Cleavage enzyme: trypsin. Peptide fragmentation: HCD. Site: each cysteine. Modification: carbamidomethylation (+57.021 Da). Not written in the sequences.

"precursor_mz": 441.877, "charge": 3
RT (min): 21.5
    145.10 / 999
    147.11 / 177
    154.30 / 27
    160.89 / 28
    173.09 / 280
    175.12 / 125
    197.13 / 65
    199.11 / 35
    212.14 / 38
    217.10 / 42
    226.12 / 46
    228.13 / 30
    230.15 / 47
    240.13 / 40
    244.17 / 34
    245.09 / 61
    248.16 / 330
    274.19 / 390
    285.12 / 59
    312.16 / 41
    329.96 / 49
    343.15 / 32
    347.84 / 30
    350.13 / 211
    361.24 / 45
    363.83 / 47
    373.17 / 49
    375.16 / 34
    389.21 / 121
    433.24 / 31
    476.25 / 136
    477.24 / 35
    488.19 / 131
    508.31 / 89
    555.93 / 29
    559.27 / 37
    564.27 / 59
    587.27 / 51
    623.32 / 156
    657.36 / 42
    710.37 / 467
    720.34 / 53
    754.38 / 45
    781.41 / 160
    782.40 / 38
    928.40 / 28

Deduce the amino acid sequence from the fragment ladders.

Converting the precursor at m/z 441.877 (3+) to neutral mass gives 1322.609 Da.

y-ion series, C-terminus onward, starting at 19.018 (water plus a proton):
y1 175.12: +156.10 = R
y2 274.19: +99.07 = V
y3 389.21: +115.02 = D
y4 476.25: +87.04 = S
y5 623.32: +147.07 = F
From the last y ion to the whole peptide (MH+): 700.30 = residues not identified by this step

b series, reading in from the N-terminus, initial value a proton (1.007):
b 373.17: +372.16 = maybe W + W
b 488.19: +115.02 = D
b 587.27: +99.08 = V

Given the precursor mass, the b ion at 587.27 and the y ion at 623.32 break bonds that are 114.03 apart: N

The steps fix {372.16}DVNFSDVR, where a mass stands for residues that they leave open.

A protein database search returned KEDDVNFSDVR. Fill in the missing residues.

KED weighs 372.164, for the gap of 372.16.
Whole peptide: calculated 1322.610 Da, measured 1322.609.

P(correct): 99%
Fragment matches:
175.12: y1
230.15: a2
240.13: b2-18
274.19: y2
312.16: y5^2+
350.13: int FSD
373.17: b3
389.21: y3
476.25: y4
488.19: b4
559.27: a5
587.27: b5
623.32: y5
720.34: y6-17
Apparently also in the isolation window: TASDFITK (2+), giving y1 147.11, b2 173.09, y2 248.16, y3 361.24, y4 508.31, y6 710.37, y7 781.41